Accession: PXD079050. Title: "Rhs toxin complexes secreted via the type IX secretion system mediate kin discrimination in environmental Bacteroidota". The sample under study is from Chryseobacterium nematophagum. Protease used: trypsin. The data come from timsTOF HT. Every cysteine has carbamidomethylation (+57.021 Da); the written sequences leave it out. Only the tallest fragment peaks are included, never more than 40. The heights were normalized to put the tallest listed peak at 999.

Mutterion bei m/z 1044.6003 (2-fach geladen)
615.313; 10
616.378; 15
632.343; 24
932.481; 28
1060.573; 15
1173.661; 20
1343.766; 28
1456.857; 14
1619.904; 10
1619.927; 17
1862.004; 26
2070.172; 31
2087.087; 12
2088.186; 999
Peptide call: LINGAYIGILKSNDQTIVR (90%)
PTMs: none; Elemental formula: C93H158N26O28; Precursor mass error: +5.8 ppm; Intensity explained: 95%; Backbone bonds with an ion: 8 of 18; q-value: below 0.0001; Taxon: Chryseobacterium nematophagum; Precursor neutral mass: 2087.186 Da
Ion assignments: y5 = 616.38; y8 = 932.48; y9 = 1060.57; y10 = 1173.66; y12 = 1343.77; y13 = 1456.86; y14 = 1619.90; y17 = 1862.00; b6 = 632.34; b6-NH3 = 615.31; parent = 2088.19